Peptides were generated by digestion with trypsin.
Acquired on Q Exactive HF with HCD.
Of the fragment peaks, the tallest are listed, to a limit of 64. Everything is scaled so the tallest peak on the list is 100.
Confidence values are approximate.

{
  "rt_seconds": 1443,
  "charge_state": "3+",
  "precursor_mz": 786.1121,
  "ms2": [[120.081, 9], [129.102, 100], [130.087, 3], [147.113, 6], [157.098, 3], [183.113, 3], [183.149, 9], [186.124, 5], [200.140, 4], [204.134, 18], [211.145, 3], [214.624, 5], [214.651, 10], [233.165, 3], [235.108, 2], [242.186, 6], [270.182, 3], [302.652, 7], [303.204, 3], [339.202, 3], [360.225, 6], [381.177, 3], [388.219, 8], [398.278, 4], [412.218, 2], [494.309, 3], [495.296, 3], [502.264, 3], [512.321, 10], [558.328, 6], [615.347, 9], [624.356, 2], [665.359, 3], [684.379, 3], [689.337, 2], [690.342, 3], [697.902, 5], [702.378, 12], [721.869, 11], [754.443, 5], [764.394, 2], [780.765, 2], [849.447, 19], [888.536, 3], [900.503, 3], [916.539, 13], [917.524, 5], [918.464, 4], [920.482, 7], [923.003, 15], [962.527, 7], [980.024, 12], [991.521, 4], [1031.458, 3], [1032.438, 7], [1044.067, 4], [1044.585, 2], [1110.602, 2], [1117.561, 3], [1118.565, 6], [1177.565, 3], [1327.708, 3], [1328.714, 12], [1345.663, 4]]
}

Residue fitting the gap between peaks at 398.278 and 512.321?
The distance between the peaks is 114.043, which fits the residue mass of asparagine (N), 114.043.

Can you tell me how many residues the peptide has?
It has 23 residues.

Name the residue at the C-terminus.
K = lysine.

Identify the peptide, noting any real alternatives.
{"VGLKNPNRPIASFIFSGPTGVGK": "99%"}

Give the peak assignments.
129.102 [a2]; 849.447 [y9]; 204.134 [y2]; 923.003 [y18++]; 980.024 [y19++]; 702.378 [y8]; 512.321 [b5]; 615.347 [y7]; 183.149 [int PI-CO]; 120.081 [imm(F)]; 962.527 [y10]; 147.113 [y1]; 242.186 [a3]; 360.225 [y4]; 558.328 [y6]; 697.902 [b13++]; 754.443 [b14++]; 186.124 [y2-H2O]; 1044.067 [y20++]; 398.278 [b4]; 303.204 [y3]; 684.379 [y8-H2O]; 494.309 [b5-H2O]; 211.145 [int PI]; 130.087 [y1-NH3]; 495.296 [b5-NH3]; 157.098 [b2]; 270.182 [b3]; 624.356 [b12++]; 235.108 [int SF]; 412.218 [int PTGVG]

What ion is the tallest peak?
At m/z 129.102 the ion is a2, which denotes the first 2 residues (VG), charge 1+, minus CO.

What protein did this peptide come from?
Clp R domain-containing protein (LOC100833605, A0A0Q3JMQ4), residues 626 to 648 (other genes whose proteins hold it: 1).

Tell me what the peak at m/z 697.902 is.
m/z 697.902 = b13++; the first 13 residues (VGLKNPNRPIASF), charge 2+.

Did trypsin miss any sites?
The count is 1, after K4.